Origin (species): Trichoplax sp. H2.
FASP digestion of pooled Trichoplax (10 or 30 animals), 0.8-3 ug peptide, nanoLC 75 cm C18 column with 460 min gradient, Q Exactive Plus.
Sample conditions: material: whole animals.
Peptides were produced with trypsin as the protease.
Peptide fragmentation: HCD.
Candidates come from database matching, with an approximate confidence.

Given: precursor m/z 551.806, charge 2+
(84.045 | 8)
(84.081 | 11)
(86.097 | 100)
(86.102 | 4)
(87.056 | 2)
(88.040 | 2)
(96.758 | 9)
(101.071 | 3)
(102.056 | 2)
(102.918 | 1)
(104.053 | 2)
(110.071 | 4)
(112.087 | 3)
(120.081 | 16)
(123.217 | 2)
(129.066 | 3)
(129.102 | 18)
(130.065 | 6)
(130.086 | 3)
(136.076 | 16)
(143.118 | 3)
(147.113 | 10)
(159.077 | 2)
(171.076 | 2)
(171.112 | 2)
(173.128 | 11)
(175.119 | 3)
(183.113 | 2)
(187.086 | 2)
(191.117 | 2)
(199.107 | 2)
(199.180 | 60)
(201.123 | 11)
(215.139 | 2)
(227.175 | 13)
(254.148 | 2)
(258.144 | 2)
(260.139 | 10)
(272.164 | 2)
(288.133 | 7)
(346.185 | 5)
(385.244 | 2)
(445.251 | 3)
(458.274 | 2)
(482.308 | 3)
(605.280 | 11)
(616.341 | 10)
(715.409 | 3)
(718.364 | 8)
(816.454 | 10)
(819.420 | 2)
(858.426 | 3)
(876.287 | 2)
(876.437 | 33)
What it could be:
1. IIGTLC[Carbamidomethyl]VGNR (99%)
Modified residues: carbamidomethylation on C6
Elemental formula: C46H83N15O14S
Explained intensity: 56%
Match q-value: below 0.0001
Protein match: Eukaryotic translation initiation factor 6 (EIF6, B3RIN6)
Neutral mass: 1101.597 Da
Order not shown by the fragments: G8-N9
Ion assignments: 86.097 -> Imm-L/I | 199.180 -> a2 | 876.437 -> y8 | 227.175 -> b2 | 605.280 -> y5 | 718.364 -> y6 | 346.185 -> y3 | 858.426 -> y8-H2O | 143.118 -> IG-CO internal | 445.251 -> y4 | 175.119 -> y1 | 112.087 -> Imm-R-NH3 | 819.420 -> y7 | 159.077 -> GT internal | 171.112 -> IG internal | 385.244 -> b4 | 215.139 -> TL internal | 87.056 -> Imm-N